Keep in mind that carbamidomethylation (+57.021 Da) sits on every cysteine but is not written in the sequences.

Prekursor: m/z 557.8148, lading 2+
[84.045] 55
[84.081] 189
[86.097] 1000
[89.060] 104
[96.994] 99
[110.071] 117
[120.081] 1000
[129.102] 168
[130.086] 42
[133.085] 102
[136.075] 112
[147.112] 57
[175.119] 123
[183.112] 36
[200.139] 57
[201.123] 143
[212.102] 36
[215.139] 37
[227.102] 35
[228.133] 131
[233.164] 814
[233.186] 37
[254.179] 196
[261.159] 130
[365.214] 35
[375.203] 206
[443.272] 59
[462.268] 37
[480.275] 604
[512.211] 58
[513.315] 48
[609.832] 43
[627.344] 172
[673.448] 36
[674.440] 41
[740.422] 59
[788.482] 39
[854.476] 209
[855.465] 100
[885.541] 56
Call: FINLFPETK[Label:13C(6)]
ID confidence: 99%
Modifications: a heavy SILAC label on K9 | Molecular formula: C48[13C]6H81N11O14 | Calculated mass: 1113.6166 Da | Error: -1.4 ppm | Bond coverage: 5 of 8 | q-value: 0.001 | Source protein: AP-2 complex subunit alpha-1 (Ap2a1, P17426) | Location: 548-556 | Taxon: Mus musculus | Neutral mass: 1113.615 Da
Fragment matches: 254.18 (y(2)+) | 480.28 (y(4)+) | 627.34 (y(5)+) | 740.42 (y(6)+) | 854.48 (y(7)+) | 261.16 (b(2)+) | 375.20 (b(3)+) | 365.21 (y(3)-H2O+) | 462.27 (y(4)-H2O+) | 233.16 (a(2)+) | 200.14 (internal IN-CO) | 227.10 (internal PE) | 228.13 (internal IN) | 84.05 (E-H2O immonium) | 86.10 (L/I immonium) | 120.08 (F immonium)

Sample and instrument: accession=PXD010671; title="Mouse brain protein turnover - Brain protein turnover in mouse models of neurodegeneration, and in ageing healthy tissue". Biological source: Mus musculus. Mice fed 13C6-lysine diet for 6-8 days; tissue fractionated, proteins detergent-extracted, SDS-PAGE, 16 gel slices in-gel trypsin digested; nanoLC C18 120 min gradient, Q Exactive Plus DDA HCD; SILAM turnover and label-free quantification in MaxQuant. Recorded for this sample: medium: heavy lysine (13C6-lysine) diet. Proteolytic enzyme: trypsin. Dissociation method: HCD.